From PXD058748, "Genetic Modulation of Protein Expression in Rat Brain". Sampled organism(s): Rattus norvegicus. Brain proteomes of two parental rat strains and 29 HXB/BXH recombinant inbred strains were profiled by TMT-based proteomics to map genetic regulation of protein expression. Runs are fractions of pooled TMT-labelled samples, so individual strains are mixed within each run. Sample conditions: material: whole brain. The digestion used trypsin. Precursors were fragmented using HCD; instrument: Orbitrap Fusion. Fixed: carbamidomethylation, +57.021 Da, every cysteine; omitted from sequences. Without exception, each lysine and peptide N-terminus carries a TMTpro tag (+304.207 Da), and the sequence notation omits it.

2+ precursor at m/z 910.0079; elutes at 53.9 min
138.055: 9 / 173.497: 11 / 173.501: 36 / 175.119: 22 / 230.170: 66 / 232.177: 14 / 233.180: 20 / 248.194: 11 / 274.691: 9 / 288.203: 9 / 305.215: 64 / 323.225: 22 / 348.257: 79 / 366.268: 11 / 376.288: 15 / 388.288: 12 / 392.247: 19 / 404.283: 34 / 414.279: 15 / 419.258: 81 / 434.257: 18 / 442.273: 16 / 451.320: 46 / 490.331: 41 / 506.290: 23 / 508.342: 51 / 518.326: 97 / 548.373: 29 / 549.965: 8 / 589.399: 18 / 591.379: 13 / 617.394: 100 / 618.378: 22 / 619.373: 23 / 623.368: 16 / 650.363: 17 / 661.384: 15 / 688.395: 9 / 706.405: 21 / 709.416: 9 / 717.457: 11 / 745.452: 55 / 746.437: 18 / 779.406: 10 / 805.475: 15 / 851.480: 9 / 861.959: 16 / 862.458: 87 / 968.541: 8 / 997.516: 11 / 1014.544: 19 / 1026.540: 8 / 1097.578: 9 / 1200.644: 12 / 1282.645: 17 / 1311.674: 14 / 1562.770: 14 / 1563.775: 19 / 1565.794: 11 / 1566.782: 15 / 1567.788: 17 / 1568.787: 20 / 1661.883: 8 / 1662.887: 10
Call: SNISVYEVDGK (prob. 99%)
Modified residues: only the fixed ones
Molecular formula: C68[13C]14H133N15[15N]4O26
Monoisotopic mass: 1818.0020 Da
Precursor error: -0.4 ppm
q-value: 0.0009
Source protein: Histone acetyltransferase KAT8 (Kat8, Q5XI06)
Taxon: Rattus norvegicus
Residues the ladder does not order: none
Marked peaks:
* 305.215 = whole tag
* 508.342 = y2+
* 451.320 = y1+
* 490.331 = y2-H2O+
* 506.290 = b2+
* 619.373 = b3+
* 706.405 = b4+
* 392.247 = b1+
* 1014.544 = y6+
* 623.368 = y3+
* 805.475 = b5+
* 1311.674 = b9+
* 591.379 = a3+
* 1200.644 = y8+
* 997.516 = y6-NH3+
* 1097.578 = b7+
* 688.395 = b4-H2O+
* 851.480 = y5+
* 968.541 = b6+